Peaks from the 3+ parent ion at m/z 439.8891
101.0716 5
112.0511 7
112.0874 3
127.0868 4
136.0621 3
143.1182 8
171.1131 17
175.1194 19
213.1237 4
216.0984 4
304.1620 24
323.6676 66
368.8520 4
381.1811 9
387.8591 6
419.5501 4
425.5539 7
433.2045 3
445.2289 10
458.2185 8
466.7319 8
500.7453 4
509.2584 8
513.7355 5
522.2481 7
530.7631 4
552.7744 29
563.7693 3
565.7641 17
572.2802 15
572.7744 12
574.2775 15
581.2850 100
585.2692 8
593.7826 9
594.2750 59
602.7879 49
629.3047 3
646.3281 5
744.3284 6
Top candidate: LGSQK(carb)DGREER - very likely
Modified residues: carbamylation on K5 | Calculated mass: 1316.6433 Da | Precursor error: +1.7 ppm | Intensity explained: 63% | Bonds covered: 9 of 10 | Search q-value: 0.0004 | Protein: CBS domain-containing protein (NITINOP_1780, A0A0S4KQN3) | Taxon: Candidatus Nitrospira | Observed mass: 1316.645 Da | Residues the ladder does not order: G7-R8
What each peak is: 101.0716 (imm. Q); 112.0874 (imm. R-NH3); 143.1182 (a2); 171.1131 (b2); 175.1194 (y1); 216.0984 (int SQ); 304.1620 (y2); 323.6676 (y5++); 381.1811 (y6++); 433.2045 (y3); 458.2185 (y7-NH3++); 466.7319 (y7++); 522.2481 (y8-NH3++); 530.7631 (y8++); 565.7641 (y9-NH3++); 572.2802 (b10++); 574.2775 (y9++); 593.7826 (y10-H2O++); 594.2750 (y10-NH3++); 602.7879 (y10++); 629.3047 (y5-NH3); 646.3281 (y5); 744.3284 (y6-NH3)

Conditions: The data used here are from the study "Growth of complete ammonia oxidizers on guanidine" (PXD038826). Taxonomy: Candidatus Nitrospira inopinata. The digestion used trypsin. Acquired on Q Exactive HF with HCD.